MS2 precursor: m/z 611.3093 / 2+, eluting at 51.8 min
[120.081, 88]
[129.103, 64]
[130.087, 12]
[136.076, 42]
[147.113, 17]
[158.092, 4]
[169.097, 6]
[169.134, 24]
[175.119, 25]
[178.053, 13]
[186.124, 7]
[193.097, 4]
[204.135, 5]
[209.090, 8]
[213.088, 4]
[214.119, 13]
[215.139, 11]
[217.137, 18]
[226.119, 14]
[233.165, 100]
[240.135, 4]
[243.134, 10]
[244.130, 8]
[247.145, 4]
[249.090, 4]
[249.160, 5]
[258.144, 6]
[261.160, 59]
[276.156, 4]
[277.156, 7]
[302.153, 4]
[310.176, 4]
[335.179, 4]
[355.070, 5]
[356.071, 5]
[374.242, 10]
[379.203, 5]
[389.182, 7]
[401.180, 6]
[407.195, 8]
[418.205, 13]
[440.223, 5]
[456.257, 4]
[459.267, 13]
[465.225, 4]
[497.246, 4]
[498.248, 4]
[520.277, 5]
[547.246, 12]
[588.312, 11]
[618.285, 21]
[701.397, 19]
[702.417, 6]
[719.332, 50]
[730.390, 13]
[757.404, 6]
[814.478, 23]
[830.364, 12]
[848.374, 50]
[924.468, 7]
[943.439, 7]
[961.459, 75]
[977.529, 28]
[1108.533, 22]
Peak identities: 120.081 F immonium, 158.092 y1-NH3, 175.119 y1, 215.139 int(LE-CO), 233.165 a2, 243.134 int(LE), 261.160 b2, 374.242 b3, 401.180 y3-NH3, 418.205 y3, 547.246 y4, 618.285 y5, 719.332 y6, 830.364 y7-H2O, 848.374 y7, 961.459 y8, 1108.533 y9
Suggested sequence: IFLETAENER (prob. 99%)
PTMs: none
Mass error: +0.3 ppm
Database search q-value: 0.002
Neutral mass: 1220.604 Da
Peptide ends: one end was not made by the enzyme
Order taken from the database: N8-E9

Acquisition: Cell pellets lysed by bead beating in TEAB/NaDOC/B-PER, TCA precipitation, reduction, alkylation, trypsin digestion, HLB SPE; nanoLC C18 (EASY-nLC 1200) with Q Exactive Plus Orbitrap, DDA top 10, label-free quantification. Experimental condition: organism: Clostridium kluyveri-dominated enrichment culture; material: cell pellet; medium: mineral medium. The sample was digested using trypsin. These are HCD spectra.